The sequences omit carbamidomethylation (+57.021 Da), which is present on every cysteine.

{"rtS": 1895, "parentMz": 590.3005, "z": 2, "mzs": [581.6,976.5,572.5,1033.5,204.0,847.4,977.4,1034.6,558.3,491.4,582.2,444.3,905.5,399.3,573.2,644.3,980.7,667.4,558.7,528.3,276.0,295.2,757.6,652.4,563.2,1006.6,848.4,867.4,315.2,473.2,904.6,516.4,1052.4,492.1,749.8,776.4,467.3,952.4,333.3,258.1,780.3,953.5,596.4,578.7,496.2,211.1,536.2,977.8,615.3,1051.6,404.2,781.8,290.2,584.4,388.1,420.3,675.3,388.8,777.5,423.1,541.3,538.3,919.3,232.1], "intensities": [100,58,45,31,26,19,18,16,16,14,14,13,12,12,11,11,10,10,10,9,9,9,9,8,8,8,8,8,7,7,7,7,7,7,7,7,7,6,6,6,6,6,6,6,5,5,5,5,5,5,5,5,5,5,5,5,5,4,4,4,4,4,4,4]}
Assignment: RIEEFTAEGK [confident]
Modifications: none; Chemical formula: C51H82N14O18; Calculated monoisotopic mass: 1178.5932 Da; Mass error: -5.7 ppm; Intensity explained: 46%; Protein: C2 domain-containing protein (AB1Y20_006933, A0AB34IZQ8); Neutral mass: 1178.586 Da; Residues whose order the peaks leave open: R1-E3
Fragment assignments: 204.0 is y2+ | 315.2 is y3-H2O+ | 333.3 is y3+ | 399.3 is b3+ | 404.2 is y4+ | 528.3 is b4+ | 581.6 is precursor-H2O++ | 652.4 is y6+ | 675.3 is b5+ | 776.4 is b6+ | 847.4 is b7+ | 848.4 is b7+ isotope | 976.5 is b8+ | 977.4 is b8+ isotope | 1033.5 is b9+ | 1034.6 is b9+ isotope

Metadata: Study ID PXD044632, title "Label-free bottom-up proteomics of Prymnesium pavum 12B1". The sample was sourced from Prymnesium parvum. Sample conditions: strain: 12B1; material: lyophilized cell pellet; extract: tryptic peptides (urea/SDS lysate). Proteins were subjected to digestion with trypsin. Fragmentation was carried out by CID, with Orbitrap Fusion as the instrument. Fragment tolerance: 0.5 m/z.